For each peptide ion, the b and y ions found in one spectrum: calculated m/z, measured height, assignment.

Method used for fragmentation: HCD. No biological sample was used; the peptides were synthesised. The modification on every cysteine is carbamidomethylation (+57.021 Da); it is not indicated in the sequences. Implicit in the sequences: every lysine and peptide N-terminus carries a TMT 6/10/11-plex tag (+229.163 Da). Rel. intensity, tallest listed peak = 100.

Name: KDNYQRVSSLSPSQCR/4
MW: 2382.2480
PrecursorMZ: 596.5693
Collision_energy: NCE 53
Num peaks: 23
175.119 100 y1+
294.218 9 b1++
324.150 4 y5++
335.150 21 y2+
351.731 87 b2++
408.753 58 b3++
421.912 5 b6+++
463.208 11 y3+
490.284 26 b4++
512.956 4 b9+++
550.240 39 y4+
554.314 35 b5++
587.428 6 b1+
632.364 4 b6++
647.293 38 y5+
702.455 9 b2+
734.325 19 y6+
768.930 5 b9++
816.498 4 b3+
847.409 6 y7+
934.441 6 y8+
1021.473 13 y9+
1120.542 6 y10+

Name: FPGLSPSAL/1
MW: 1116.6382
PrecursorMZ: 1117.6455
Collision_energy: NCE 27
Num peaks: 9
377.239 43 b1+
387.224 15 y4+
474.256 4 y5+
531.313 6 b3+
644.397 32 b4+
731.429 71 b5+
741.414 100 y8+
915.514 6 b7+
986.551 13 b8+

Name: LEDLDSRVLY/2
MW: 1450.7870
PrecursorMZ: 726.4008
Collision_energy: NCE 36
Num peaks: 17
182.081 3 y1+
295.165 4 y2+
343.254 11 b1+
472.297 9 b2+
529.788 19 b7++
550.335 2 y4+
579.322 5 b8++
587.324 41 b3+
635.864 7 b9++
637.367 100 y5+
700.408 12 b4+
752.394 3 y6+
815.435 77 b5+
865.478 19 y7+
902.467 6 b6+
980.505 7 y8+
1109.547 8 y9+

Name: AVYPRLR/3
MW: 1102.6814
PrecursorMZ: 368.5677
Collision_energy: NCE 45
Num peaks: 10
175.119 38 y1+
271.182 14 y4++
288.203 13 y2+
301.207 100 b1+
352.714 2 y5++
400.276 27 b2+
465.292 2 b6++
541.357 3 y4+
563.339 3 b3+
704.420 1 y5+

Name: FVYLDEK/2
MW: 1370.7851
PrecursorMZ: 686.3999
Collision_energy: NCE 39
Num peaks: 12
376.276 47 y1+
377.239 100 b1+
476.307 75 b2+
505.318 94 y2+
620.345 37 y3+
639.370 48 b3+
733.429 30 y4+
752.454 19 b4+
867.481 54 b5+
896.493 44 y5+
995.561 29 y6+
996.524 21 b6+

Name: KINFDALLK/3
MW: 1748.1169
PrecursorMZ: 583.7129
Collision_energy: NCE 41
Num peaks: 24
294.218 14 b1++
350.760 6 b2++
376.276 33 y1+
407.781 21 b3++
481.315 5 b4++
489.360 30 y2+
538.829 100 b5++
574.347 36 b6++
587.428 9 b1+
602.444 12 y3+
630.889 16 b7++
673.481 24 y4+
687.431 3 b8++
700.512 3 b2+
788.508 12 y5+
814.555 4 b3+
935.576 5 y6+
961.624 1 b4+
1049.619 5 y7+
1076.651 13 b5+
1147.688 7 b6+
1162.703 3 y8+
1260.772 3 b7+
1373.856 1 b8+

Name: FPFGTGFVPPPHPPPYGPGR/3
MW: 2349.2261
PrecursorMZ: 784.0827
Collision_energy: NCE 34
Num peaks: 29
175.119 1 y1+
323.669 5 y6++
329.193 1 y3+
372.195 21 y7++
377.239 20 b1+
386.215 2 y4+
420.722 32 y8++
474.291 1 b2+
489.251 12 y9++
537.778 6 y10++
586.304 55 y11++
621.360 5 b3+
634.830 83 y12++
646.331 10 y6+
678.381 7 b4+
743.383 22 y7+
755.906 5 b12++
779.429 8 b5+
836.450 40 b6+
840.436 100 y8+
977.495 9 y9+
983.519 72 b7+
987.505 3 y19++
1074.548 28 y10+
1082.587 78 b8+
1171.601 27 y11+
1268.653 28 y12+
1367.722 1 y13+
1510.804 2 b12+